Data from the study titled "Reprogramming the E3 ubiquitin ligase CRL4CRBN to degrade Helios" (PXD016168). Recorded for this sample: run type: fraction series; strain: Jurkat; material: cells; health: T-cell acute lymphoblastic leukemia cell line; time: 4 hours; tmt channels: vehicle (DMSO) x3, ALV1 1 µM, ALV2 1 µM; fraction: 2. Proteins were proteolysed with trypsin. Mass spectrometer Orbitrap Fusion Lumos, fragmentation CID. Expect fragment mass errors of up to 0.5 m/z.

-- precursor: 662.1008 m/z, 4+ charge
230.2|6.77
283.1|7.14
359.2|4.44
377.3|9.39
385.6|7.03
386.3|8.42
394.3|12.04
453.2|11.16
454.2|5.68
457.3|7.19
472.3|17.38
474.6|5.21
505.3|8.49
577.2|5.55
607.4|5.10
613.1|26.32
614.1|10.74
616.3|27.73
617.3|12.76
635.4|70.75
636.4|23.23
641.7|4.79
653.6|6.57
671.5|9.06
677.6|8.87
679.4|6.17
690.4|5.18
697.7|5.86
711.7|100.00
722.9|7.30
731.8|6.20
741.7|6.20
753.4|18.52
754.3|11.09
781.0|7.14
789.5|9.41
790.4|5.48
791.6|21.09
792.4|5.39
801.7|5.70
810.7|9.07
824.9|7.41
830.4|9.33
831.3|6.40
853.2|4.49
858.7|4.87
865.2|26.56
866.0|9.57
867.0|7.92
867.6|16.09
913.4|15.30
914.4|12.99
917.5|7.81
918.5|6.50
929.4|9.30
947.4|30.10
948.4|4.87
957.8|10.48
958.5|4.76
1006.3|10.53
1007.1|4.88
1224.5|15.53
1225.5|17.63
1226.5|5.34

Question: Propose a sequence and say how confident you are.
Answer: (+229.16)-ELYPGQFK(+229.16)PTIC(+57.02)HYFMR
Probability: 0.99

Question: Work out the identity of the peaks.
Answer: y3 = 453.2, y4 = 616.3, y5 = 753.4, y5++ = 377.3, y6 = 913.4, y6++ = 457.3, y9 = 1224.5, y9++ = 613.1, y10++ = 791.6, y11++ = 865.2, y12++ = 929.4, y13++ = 957.8, y14++ = 1006.3, b1 = 359.2, b2 = 472.3, b3 = 635.4, b5 = 789.5, b6 = 917.5, b8++ = 711.7, b10++ = 810.7, b12++ = 947.4, b13+++ = 677.6, a3 = 607.4, y4 M+1 = 617.3, b3 M+1 = 636.4, y5 M+1 = 754.3, b5 M+1 = 790.4

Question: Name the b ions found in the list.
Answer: b1, b2, b3, b5, b6, b8, b10, b12 and b13.

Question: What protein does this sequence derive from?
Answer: NAD-dependent protein deacetylase sirtuin-2 (SIRT2, Q8IXJ6), residues 137 to 153.

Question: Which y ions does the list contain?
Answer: y3, y4, y5, y6, y9, y10, y11, y12, y13 and y14.